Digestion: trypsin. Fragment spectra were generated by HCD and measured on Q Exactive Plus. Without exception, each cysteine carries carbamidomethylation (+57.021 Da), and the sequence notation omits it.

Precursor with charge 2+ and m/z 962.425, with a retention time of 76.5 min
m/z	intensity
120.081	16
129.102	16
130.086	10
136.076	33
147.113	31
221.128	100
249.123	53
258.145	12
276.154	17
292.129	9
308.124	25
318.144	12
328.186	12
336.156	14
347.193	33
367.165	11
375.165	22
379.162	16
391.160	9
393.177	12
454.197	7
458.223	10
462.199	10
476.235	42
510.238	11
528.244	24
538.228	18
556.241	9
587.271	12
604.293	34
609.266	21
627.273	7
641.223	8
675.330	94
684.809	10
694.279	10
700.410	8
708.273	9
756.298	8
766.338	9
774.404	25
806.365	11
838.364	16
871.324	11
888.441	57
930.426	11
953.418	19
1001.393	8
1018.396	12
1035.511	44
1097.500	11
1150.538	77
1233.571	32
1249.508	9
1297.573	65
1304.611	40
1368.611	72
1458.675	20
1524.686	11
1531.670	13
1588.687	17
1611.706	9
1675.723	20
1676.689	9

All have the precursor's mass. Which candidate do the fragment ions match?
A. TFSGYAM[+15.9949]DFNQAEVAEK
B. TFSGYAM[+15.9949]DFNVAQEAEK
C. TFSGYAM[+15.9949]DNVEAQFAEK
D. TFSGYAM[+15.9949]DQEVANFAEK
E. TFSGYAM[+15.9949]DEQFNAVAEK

B fits best. Ion types: b and y; matched: 20 for A, 24 for B, 18 for C, 18 for D and 19 for E.

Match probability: 0.99
What each peak is:
147.11  y1
276.15  y2
347.19  y3
476.24  y4
604.29  y5
675.33  y6
774.40  y7
888.44  y8
1035.51  y9
1150.54  y10
1297.57  y11
1368.61  y12
684.81  y12^2
1531.67  y13
766.34  y13^2
1588.69  y14
1675.72  y15
838.36  y15^2
249.12  b2
336.16  b3
393.18  b4
556.24  b5
627.27  b6
1249.51  b11
129.10  y1-H2O
130.09  y1-NH3
258.15  y2-H2O
458.22  y4-H2O
587.27  y5-NH3
1233.57  y11-CH4SO
1304.61  y12-CH4SO
1524.69  y14-CH4SO
806.37  y15-CH4SO^2
318.14  b3-H2O
375.17  b4-H2O
538.23  b5-H2O
609.27  b6-H2O
756.30  b7-H2O
871.32  b8-H2O
1018.40  b9-H2O
221.13  a2
528.24  a5
930.43  precursor-CH4SO^2
953.42  precursor-H2O^2
292.13  FSG internal
308.12  SGY internal
379.16  SGYA internal
120.08  imm F
136.08  imm Y